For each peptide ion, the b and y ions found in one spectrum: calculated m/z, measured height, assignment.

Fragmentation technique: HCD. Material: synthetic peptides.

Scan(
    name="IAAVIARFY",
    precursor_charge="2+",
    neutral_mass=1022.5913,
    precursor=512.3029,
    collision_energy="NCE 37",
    ms2=[(182.081, 30, "y1"), (185.128, 999, "b2"), (256.166, 509, "b3"), (329.150, 120, "y2"), (335.190, 10, "y5++"), (355.234, 90, "b4"), (485.251, 90, "y3"), (556.288, 460, "y4"), (669.372, 869, "y5"), (695.456, 20, "b7"), (768.440, 360, "y6"), (839.477, 809, "y7"), (910.515, 480, "y8")]
)

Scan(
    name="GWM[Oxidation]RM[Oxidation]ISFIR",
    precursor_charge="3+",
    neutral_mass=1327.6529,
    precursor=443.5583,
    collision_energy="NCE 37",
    ms2=[(175.119, 719, "y1"), (244.108, 380, "b2"), (274.126, 100, "b4++"), (288.203, 200, "y2"), (347.644, 20, "b5++"), (435.271, 559, "y3"), (469.766, 60, "y7++"), (522.303, 999, "y4"), (543.283, 60, "y8++"), (547.245, 100, "b4"), (635.388, 200, "y5"), (694.280, 40, "b5")]
)

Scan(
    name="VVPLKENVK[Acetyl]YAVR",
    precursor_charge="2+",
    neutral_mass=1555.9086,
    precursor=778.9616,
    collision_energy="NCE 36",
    ms2=[(175.119, 220, "y1"), (199.144, 110, "b2"), (508.288, 70, "y4"), (574.825, 659, "y9++"), (631.367, 70, "y10++"), (678.393, 270, "y5"), (679.893, 539, "y11++"), (777.462, 190, "y6"), (891.505, 559, "y7"), (1020.547, 999, "y8"), (1148.642, 569, "y9"), (1261.726, 250, "y10"), (1358.779, 599, "y11")]
)

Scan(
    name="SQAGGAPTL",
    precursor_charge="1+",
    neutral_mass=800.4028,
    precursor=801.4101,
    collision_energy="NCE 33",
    ms2=[(216.098, 210, "b2"), (233.150, 170, "y2"), (287.135, 80, "b3"), (330.202, 999, "y3"), (344.156, 70, "b4"), (401.178, 70, "b5"), (401.239, 70, "y4"), (472.215, 120, "b6"), (586.320, 30, "y7")]
)

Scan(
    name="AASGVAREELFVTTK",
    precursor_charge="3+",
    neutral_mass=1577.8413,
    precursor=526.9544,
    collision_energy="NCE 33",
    ms2=[(143.081, 450, "b2"), (147.113, 240, "y1"), (175.108, 10, "y3++"), (230.114, 50, "b3"), (248.160, 290, "y2"), (287.135, 10, "b4"), (298.176, 10, "y5++"), (349.208, 320, "y3"), (448.277, 100, "y4"), (561.811, 30, "y9++"), (595.345, 90, "y5"), (597.330, 250, "y10++"), (646.864, 120, "y11++"), (675.375, 300, "y12++"), (708.429, 30, "y6"), (718.891, 999, "y13++"), (754.409, 170, "y14++"), (966.514, 20, "y8")]
)

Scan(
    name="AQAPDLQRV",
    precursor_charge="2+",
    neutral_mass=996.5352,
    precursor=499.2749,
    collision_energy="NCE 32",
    ms2=[(200.103, 829, "b2"), (271.140, 190, "b3"), (274.187, 20, "y2"), (364.208, 340, "y6++"), (399.727, 50, "y7++"), (402.246, 50, "y3"), (515.330, 290, "y4"), (630.357, 160, "y5"), (727.410, 999, "y6"), (798.447, 659, "y7")]
)

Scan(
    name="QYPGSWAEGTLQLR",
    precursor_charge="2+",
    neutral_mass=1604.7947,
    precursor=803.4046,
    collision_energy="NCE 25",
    ms2=[(175.119, 20, "y1"), (288.203, 20, "y2"), (292.129, 90, "b2"), (416.262, 20, "y3"), (529.346, 10, "y4"), (657.844, 999, "y12++"), (687.415, 100, "y6"), (739.375, 50, "y13++"), (816.457, 90, "y7"), (887.495, 130, "y8"), (1073.574, 80, "y9"), (1160.606, 20, "y10"), (1217.627, 40, "y11"), (1314.680, 380, "y12")]
)

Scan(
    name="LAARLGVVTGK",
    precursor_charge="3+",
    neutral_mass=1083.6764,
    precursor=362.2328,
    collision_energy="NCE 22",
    ms2=[(147.113, 20, "y1"), (185.128, 50, "b2"), (204.134, 30, "y2"), (305.182, 50, "y3"), (404.250, 40, "y4"), (450.785, 569, "y9++"), (486.303, 999, "y10++"), (582.372, 20, "b6"), (681.441, 30, "b7")]
)

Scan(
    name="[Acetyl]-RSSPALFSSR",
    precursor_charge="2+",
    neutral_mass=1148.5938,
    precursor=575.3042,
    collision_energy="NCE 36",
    ms2=[(175.119, 589, "y1"), (199.119, 539, "b1"), (262.151, 100, "y2"), (271.140, 30, "b5++"), (286.151, 160, "b2"), (327.682, 40, "b6++"), (349.183, 180, "y3"), (373.183, 150, "b3"), (389.216, 380, "y7++"), (401.216, 30, "b7++"), (432.732, 20, "y8++"), (444.732, 20, "b8++"), (496.251, 290, "y4"), (541.273, 400, "b5"), (609.336, 280, "y5"), (654.357, 659, "b6"), (680.373, 190, "y6"), (777.425, 999, "y7"), (801.425, 250, "b7"), (864.457, 250, "y8"), (888.457, 120, "b8"), (951.489, 519, "y9"), (975.489, 120, "b9")]
)